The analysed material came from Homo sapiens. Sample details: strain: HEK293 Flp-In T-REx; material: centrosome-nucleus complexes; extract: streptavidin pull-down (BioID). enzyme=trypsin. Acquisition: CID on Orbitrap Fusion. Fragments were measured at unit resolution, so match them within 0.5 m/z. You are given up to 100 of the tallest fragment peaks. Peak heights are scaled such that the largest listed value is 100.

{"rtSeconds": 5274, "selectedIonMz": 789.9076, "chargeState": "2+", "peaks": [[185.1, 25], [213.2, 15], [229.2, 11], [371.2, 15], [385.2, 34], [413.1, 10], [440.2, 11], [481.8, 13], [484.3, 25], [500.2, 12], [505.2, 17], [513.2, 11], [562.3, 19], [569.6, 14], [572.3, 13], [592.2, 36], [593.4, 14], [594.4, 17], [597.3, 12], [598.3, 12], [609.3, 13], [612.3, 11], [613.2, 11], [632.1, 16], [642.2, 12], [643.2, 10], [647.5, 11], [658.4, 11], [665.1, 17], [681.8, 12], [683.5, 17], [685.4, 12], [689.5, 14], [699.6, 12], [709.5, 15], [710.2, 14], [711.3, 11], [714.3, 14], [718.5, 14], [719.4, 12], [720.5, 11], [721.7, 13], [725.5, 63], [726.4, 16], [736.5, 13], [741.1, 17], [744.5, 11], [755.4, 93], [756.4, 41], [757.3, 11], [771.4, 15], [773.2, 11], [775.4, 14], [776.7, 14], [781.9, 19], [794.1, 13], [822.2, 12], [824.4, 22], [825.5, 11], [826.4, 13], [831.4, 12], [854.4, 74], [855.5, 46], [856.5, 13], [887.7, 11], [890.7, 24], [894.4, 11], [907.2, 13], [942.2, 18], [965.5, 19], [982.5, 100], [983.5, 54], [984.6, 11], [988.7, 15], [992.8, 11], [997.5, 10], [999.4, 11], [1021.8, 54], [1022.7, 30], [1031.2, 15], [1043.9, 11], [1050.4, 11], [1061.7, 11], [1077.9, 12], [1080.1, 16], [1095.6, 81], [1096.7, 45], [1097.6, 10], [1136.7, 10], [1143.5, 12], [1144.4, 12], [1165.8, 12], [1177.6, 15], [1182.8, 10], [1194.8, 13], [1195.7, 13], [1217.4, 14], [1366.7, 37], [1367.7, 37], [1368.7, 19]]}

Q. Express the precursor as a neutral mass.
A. 1577.801 Da, calculated as (m/z − 1.00728) × 2.

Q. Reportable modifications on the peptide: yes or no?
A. Modifications to report: none.

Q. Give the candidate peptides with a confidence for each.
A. VIGDVLQVYSGSEGR (confidence 99%)

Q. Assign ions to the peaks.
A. a2 (185.1), b2 (213.2), b4 (385.2), b5 (484.3), y5 (505.2), y6 (592.2), b6 (597.3), b7 (725.5), b7 iso1 (726.4), y7 (755.4), y7 iso1 (756.4), y8 (854.4), y8 iso1 (855.5), y9 (982.5), y9 iso1 (983.5), y10 (1095.6), y10 iso1 (1096.7), y11-NH3 (1177.6), y13 (1366.7), y13 iso1 (1367.7)

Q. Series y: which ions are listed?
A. y5, y6, y7, y8, y9, y10 and y13.

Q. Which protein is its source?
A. ATP-dependent RNA helicase DDX50 (DDX50, Q9BQ39), residues 377 to 391.

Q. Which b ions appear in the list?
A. b2, b4, b5, b6 and b7.